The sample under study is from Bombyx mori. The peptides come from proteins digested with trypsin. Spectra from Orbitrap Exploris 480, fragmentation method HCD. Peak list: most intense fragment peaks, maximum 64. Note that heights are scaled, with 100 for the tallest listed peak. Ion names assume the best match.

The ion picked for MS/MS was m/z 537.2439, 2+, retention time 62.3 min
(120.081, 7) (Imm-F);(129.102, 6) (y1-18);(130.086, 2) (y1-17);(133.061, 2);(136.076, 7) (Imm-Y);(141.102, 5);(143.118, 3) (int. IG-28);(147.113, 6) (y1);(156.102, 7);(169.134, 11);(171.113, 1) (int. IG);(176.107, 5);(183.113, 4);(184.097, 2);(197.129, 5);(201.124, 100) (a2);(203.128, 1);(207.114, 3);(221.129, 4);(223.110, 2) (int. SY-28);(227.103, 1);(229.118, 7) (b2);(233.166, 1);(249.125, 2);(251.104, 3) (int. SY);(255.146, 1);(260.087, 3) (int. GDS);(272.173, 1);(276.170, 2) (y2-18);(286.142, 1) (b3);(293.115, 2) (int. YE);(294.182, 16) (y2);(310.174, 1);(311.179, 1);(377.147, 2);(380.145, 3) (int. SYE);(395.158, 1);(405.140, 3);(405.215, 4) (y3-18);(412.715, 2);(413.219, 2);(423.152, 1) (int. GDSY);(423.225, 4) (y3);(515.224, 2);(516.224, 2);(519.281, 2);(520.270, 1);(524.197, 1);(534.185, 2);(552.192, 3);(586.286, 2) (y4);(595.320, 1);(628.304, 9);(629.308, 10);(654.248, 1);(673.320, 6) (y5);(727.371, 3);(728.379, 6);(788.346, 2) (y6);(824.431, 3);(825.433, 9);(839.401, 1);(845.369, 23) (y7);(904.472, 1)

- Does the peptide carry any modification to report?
  No, none to report.

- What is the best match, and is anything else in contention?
  DIGDSYEFK
Match probability: 0.99